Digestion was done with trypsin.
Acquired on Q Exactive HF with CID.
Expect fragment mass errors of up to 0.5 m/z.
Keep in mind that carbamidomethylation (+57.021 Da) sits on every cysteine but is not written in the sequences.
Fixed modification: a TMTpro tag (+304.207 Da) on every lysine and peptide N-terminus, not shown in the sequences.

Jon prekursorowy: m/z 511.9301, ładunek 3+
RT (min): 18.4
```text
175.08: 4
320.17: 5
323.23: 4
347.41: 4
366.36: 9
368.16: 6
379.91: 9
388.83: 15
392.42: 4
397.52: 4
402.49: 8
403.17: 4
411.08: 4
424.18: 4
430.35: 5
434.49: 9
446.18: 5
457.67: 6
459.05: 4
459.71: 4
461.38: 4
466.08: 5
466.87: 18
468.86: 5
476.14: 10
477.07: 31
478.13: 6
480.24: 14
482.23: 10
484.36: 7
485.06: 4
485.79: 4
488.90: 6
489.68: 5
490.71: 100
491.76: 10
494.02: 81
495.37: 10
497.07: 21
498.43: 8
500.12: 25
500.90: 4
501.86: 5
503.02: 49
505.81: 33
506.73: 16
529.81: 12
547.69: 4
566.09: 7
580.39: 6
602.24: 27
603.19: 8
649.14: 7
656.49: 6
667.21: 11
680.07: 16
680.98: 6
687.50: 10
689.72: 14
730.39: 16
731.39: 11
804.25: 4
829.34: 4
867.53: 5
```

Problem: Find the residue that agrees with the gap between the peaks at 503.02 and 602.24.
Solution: The match is valine (V): gap 99.22, residue mass 99.07.

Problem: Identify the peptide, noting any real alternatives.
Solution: NM[Oxidation]THQVQAER
Match confidence: 0.99
Runners-up: none

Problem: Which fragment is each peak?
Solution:
- y1, 175.08
- y4, 503.02
- y5, 602.24
- y6, 730.39
- y7^2, 434.49
- b2, 566.09
- b3, 667.21
- b4, 804.25
- b5^2, 466.87
- b7^2, 580.39
- b9^2, 680.07
- parent-H2O^3, 505.81
- y5 13C, 603.19

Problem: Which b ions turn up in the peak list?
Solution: b2, b3, b4, b5, b7 and b9.

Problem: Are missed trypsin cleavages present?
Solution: No missed cleavages.

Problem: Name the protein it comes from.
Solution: Serine/threonine-protein kinase greatwall (MASTL, Q96GX5), residues 73 to 82.